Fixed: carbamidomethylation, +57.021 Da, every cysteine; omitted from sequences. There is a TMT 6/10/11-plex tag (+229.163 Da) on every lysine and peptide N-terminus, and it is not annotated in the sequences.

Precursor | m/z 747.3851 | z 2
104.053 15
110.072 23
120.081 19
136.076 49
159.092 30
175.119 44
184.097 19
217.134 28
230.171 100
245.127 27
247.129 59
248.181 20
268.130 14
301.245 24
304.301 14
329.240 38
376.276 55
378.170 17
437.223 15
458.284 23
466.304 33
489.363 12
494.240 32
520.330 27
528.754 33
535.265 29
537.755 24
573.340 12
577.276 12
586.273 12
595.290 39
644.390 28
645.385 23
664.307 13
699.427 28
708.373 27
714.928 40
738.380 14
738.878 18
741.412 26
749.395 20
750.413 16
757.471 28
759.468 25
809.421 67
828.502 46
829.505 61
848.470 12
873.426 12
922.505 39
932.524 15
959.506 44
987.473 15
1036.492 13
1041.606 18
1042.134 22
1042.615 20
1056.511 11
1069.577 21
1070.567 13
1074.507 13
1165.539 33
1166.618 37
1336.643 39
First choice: VEQLMEWSSR (prob. 0.99)
Precursor error: +0.6 ppm
Backbone bonds with an ion: 6 of 9
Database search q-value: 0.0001
Protein's organism: Rattus norvegicus
Order not shown by the fragments: Q3-L4, W7-S9
Matched peaks: 104.053 is M immonium, 159.092 is W immonium, 175.119 is y1, 230.171 is whole tag, 245.127 is y2-NH3, 301.245 is a1, 329.240 is b1, 458.284 is b2, 535.265 is y4, 664.307 is y5, 699.427 is b4, 738.380 is parent-H2O++, 738.878 is parent-NH3++, 959.506 is b6, 1036.492 is y8, 1165.539 is y9

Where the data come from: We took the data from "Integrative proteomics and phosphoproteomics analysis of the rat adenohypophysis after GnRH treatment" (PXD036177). The biological source of the sample is Rattus norvegicus. Proteins were cut into peptides with trypsin. The spectra come from Q Exactive HF, and fragmentation was by HCD.